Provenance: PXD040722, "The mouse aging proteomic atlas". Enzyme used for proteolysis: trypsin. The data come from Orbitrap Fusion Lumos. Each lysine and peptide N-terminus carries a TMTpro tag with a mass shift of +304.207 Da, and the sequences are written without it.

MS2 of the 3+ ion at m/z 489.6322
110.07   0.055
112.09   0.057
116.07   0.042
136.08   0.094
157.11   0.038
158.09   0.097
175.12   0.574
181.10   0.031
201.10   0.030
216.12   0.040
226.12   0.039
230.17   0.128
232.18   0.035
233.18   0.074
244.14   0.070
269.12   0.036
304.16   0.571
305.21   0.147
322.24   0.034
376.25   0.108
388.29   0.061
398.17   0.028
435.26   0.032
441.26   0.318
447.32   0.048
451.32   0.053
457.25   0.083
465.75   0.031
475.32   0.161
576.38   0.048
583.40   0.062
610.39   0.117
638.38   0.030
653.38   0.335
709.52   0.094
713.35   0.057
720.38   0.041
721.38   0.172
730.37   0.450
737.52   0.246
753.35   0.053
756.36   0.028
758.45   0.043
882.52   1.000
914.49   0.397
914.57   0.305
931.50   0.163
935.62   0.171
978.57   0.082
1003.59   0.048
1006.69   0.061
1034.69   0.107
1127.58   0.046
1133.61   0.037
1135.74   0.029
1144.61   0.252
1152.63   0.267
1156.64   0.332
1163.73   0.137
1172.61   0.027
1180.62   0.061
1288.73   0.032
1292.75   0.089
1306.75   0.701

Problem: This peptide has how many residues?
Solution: Its length is 7 residues.

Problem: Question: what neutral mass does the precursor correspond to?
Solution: 1465.875 Da. Working: subtract the proton mass 1.00728 from the m/z, then multiply by 3.

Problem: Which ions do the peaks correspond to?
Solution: 175.12 -> y1 +R | 304.16 -> y2 +E | 730.37 -> y6 | 737.52 -> b1 +K | 935.62 -> b3 +PT | 1034.69 -> b4 +V | 1163.73 -> b5 +E | 157.11 -> y1-H2O | 158.09 -> y1-NH3 | 713.35 -> y6-NH3 | 709.52 -> a1 | 1006.69 -> a4 | 1135.74 -> a5 | 112.09 -> immonium R-NH3 | 305.21 -> intact tag

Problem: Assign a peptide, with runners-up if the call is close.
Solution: KPTVEER [0.99]